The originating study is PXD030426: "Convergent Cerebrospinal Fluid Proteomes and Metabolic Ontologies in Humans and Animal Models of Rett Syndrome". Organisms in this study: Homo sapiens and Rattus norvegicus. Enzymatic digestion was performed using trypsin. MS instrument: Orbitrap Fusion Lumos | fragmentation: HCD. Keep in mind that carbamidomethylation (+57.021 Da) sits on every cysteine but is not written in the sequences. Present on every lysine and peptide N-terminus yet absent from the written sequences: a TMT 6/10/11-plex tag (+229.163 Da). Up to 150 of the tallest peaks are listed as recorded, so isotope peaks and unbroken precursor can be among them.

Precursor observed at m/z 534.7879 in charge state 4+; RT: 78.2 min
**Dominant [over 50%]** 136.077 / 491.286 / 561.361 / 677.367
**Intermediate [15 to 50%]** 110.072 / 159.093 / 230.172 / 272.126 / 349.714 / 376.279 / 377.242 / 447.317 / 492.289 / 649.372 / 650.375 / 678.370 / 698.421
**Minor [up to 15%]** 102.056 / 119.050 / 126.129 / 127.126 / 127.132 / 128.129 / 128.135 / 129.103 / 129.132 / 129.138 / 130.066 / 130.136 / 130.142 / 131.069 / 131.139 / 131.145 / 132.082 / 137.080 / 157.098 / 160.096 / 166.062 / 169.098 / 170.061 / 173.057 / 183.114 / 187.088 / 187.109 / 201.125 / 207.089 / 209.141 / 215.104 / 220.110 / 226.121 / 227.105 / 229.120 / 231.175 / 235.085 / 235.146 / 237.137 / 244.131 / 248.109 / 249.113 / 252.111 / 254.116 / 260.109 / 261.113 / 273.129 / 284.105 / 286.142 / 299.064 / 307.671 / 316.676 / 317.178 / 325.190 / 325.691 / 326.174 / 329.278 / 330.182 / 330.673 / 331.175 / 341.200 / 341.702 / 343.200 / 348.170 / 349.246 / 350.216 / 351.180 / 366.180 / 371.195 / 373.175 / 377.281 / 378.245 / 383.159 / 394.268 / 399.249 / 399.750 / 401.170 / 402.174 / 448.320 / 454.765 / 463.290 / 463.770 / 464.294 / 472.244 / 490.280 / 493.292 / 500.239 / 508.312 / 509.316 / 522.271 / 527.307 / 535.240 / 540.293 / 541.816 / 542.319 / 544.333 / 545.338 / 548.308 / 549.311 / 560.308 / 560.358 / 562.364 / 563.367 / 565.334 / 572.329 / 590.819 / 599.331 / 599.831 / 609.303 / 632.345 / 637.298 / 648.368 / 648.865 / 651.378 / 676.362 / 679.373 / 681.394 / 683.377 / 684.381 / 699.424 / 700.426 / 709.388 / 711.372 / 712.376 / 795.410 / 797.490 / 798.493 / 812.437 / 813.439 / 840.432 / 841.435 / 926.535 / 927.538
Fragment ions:
ion	m/z
y1	376.279
y2	447.317
y3	561.361
y4	698.421
y4++	349.714
y5	797.490
y5++	399.249
y6	926.535
y6++	463.770
y8++	541.816
y9++	599.331
y10++	648.865
b1	377.242
b2	491.286
b3	677.367
b4	840.432
y3-NH3	544.333
y4-NH3	681.394
y4-NH3++	341.200
y6-H2O++	454.765
y9-NH3++	590.819
a1	349.246
a2	463.290
a3	649.372
a4	812.437
internal GV-CO	129.103
internal GV	157.098
internal DG	173.057
internal VD-CO	187.109
internal VE-CO	201.125
internal VH-CO	209.141
internal VD	215.104
internal VE	229.120
internal VH	237.137
internal HN	252.111
internal VDG	272.126
internal GVE	286.142
internal EVH-H2O	348.170
internal VHN	351.180
internal EVH	366.180
internal VDGV	371.195
internal DGVE	401.170
immonium E	102.056
immonium H	110.072
immonium Y	136.077
immonium W	159.093
whole tag	230.172
reporter ion	126.129
reporter ion	127.126
reporter ion	127.132
reporter ion	128.129
reporter ion	128.135
reporter ion	129.132
reporter ion	129.138
reporter ion	130.136
reporter ion	130.142
reporter ion	131.139
reporter ion	131.145
immonium Y isotope	137.080
immonium W isotope	160.096
whole tag isotope	231.175
internal VDG isotope	273.129
y4-NH3++ isotope	341.702
y4++ isotope	350.216
y1 isotope	377.281
b1 isotope	378.245
y5++ isotope	399.750
internal DGVE isotope	402.174
y2 isotope	448.320
a2 isotope	464.294
b2 isotope	492.289
b2 2nd isotope	493.292
y8++ isotope	542.319
y3-NH3 isotope	545.338
y3 isotope	562.364
y3 2nd isotope	563.367
y9++ isotope	599.831
a3 isotope	650.375
a3 2nd isotope	651.378
b3 isotope	678.370
b3 2nd isotope	679.373
y4 isotope	699.424
y4 2nd isotope	700.426
y5 isotope	798.493
a4 isotope	813.439
b4 isotope	841.435
y6 isotope	927.538
Top hit: FNWYVDGVEVHNAK [almost certain]
Chemical formula: C94[13C]8H148N22[15N]2O26; Mass error: +0.9 ppm; Intensity explained: 82%; Observed mass: 2135.122 Da